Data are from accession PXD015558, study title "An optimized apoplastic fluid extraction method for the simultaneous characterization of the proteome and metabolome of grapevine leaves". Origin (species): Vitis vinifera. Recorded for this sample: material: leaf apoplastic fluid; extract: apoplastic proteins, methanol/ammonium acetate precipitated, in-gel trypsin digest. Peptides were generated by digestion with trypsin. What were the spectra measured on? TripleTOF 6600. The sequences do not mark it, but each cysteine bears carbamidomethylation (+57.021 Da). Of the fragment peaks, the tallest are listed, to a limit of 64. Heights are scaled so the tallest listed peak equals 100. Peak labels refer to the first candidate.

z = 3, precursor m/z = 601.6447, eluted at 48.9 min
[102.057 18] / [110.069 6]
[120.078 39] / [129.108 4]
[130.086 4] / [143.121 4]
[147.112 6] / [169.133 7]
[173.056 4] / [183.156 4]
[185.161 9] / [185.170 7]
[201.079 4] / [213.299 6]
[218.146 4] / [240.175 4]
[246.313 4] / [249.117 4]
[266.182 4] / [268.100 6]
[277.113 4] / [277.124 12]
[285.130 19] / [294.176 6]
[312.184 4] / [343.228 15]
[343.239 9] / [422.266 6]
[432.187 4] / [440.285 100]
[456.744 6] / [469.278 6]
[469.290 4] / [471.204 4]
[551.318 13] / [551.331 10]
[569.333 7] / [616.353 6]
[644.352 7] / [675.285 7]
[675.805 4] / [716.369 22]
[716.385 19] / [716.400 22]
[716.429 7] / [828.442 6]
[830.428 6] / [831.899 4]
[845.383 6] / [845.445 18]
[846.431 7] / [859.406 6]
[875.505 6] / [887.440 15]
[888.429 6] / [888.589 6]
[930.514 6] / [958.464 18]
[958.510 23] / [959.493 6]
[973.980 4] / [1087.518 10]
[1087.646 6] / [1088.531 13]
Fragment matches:
  102.057 Imm-E
  110.069 Imm-H
  120.078 Imm-F
  130.086 y1-NH3
  147.112 y1
  173.056 int. DG
  185.161 a2
  277.124 int. EF
  285.130 int. FH
  294.176 int. PPV
  343.239 y3
  440.285 y4
  471.204 int. HFAD
  551.318 y5-H2O
  569.333 y5
  616.353 a5
  644.352 b5
  716.400 y6
  828.442 y7-NH3
  830.428 b7
  845.445 y7
  887.440 b8
  888.429 b8 iso1
  958.464 b9
  1087.518 b10
  1088.531 y10
Peptide: LVFHFADGAEFEPPVK, probability 0.99
Mods: none
Formula: C87H123N19O23
Cleavages seen: 10 of 15
Observed mass: 1801.912 Da
Order not shown by the fragments: L1-F5, P14-V15